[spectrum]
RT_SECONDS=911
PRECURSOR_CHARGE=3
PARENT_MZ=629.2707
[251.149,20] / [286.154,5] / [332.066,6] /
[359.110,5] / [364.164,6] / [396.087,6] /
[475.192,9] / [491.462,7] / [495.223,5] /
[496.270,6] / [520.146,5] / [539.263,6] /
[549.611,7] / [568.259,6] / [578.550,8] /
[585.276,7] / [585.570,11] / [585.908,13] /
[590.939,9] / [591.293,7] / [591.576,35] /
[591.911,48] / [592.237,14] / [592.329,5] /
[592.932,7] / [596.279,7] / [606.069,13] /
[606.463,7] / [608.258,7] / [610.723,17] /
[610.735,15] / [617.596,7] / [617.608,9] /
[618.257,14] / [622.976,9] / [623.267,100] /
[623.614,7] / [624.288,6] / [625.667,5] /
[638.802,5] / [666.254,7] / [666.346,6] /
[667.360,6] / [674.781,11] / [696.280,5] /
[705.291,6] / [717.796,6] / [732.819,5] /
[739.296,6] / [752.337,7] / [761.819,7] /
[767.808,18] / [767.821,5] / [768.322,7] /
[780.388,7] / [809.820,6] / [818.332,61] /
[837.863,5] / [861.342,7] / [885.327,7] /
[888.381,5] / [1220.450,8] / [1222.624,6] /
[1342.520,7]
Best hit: IHTGEKPY(ph)EC(cam)VQC(cam)GK
Chance of being right: 80%
Next best: IHTGEKPY(ph)IC(cam)NEC(cam)GK, 15%
Explained peaks (first sequence): 251.15 -> b2, 364.16 -> y3, 475.19 -> y4-NH3, 591.29 -> y5, 591.58 -> y14 3+, 591.91 -> y14 3+ M+1, 610.72 -> y9 2+, 623.27 -> p-H2O 3+, 666.25 -> y10-NH3 2+, 674.78 -> y10 2+, 739.30 -> y11 2+, 761.82 -> b12 2+, 767.81 -> y12 2+, 809.82 -> y13-NH3 2+, 818.33 -> y13 2+, 861.34 -> b14-H2O 2+, 1220.45 -> y9

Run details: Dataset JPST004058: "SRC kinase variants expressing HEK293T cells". The sample analysed here came from Homo sapiens. Cleaved with trypsin.